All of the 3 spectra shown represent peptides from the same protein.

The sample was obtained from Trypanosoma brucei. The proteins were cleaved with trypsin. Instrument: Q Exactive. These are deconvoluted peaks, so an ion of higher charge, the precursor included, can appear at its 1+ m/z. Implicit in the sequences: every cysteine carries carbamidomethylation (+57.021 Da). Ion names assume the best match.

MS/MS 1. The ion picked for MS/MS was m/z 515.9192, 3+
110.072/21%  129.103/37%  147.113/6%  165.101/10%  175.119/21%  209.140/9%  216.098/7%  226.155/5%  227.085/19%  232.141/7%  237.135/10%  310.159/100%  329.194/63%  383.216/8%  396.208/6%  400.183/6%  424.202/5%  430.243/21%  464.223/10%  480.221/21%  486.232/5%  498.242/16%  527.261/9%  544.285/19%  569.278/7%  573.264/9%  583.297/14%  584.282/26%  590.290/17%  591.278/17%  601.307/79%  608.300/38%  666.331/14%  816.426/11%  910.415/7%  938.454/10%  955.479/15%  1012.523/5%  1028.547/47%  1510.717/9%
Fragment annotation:
mz,ion
165.101,y3 2+
175.119,y1
216.098,internal NT
232.141,y2
329.194,y3
400.183,b4-NH3
430.243,y4
464.223,b7-H2O 2+
486.232,b5-H2O
527.261,y5-NH3
544.285,y5
573.264,b6-H2O
583.297,y6-H2O
584.282,y6-NH3
591.278,b6
601.307,y6
938.454,y7-NH3
955.479,y7
Proposed peptide: KSSNSSK(+226.08)GNTPGR (fairly confident, 90%)

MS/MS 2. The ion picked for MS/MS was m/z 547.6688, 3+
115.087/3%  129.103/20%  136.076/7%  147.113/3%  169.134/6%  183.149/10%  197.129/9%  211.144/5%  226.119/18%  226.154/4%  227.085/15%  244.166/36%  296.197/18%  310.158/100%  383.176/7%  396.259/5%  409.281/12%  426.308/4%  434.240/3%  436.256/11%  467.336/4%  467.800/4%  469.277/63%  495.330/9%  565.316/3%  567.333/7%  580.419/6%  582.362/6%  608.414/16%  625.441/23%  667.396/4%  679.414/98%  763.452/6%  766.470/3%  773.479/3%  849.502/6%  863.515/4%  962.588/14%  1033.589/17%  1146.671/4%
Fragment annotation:
mz,ion
129.103,y1-H2O
147.113,y1
169.134,internal PV-CO
183.149,internal PL-CO
197.129,internal PV
211.144,internal PL
226.119,internal PQ
226.154,y2-H2O
244.166,y2
296.197,b6-NH3 2+
396.259,b4
409.281,internal PVVL
436.256,internal PLPQ
467.336,a5
469.277,y4
495.330,b5
565.316,internal LK(+226.08)P
567.333,internal VLK(+226.08)
580.419,a6
582.362,y5
608.414,b6
679.414,y6
763.452,internal PVVLK(+226.08)
962.588,b7
1033.589,y7
1146.671,y8
Proposed peptide: KAPVVLK(+226.08)PLPQPK (fairly confident, 90%)

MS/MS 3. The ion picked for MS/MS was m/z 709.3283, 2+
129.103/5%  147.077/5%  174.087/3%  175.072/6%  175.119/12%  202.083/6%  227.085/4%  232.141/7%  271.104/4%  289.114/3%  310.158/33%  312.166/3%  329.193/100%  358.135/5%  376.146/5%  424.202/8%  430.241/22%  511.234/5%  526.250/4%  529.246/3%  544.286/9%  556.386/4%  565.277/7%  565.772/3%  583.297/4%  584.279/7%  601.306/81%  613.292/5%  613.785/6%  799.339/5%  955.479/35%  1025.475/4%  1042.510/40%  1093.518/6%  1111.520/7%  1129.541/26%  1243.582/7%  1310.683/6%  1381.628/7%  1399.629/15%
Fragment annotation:
mz,ion
147.077,a2
174.087,internal SN-CO
175.072,b2
175.119,y1
202.083,internal SN
232.141,y2
271.104,b3-H2O
289.114,b3
312.166,y3-NH3
329.193,y3
358.135,b4-H2O
376.146,b4
430.241,y4
511.234,internal SSK(+226.08)-H2O
529.246,internal SSK(+226.08)
544.286,y5
565.277,y9 2+
583.297,y6-H2O
584.279,y6-NH3
601.306,y6
613.292,y10-H2O 2+
613.785,y10-NH3 2+
799.339,b6-H2O
955.479,y7
1025.475,y8-NH3
1042.510,y8
1129.541,y9
1243.582,y10
Proposed peptide: SSNSSK(+226.08)GNTPGR (fairly confident, 90%)

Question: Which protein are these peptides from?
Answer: Uncharacterized protein (Tb03.48K5.60, Q582S6).

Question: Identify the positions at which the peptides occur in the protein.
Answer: KSSNSSKGNTPGR (25-37), SSNSSKGNTPGR (26-37), KAPVVLKPLPQPK (70-82).

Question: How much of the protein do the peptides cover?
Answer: Of the 305 residues in the protein, the peptides cover 26, or 9%.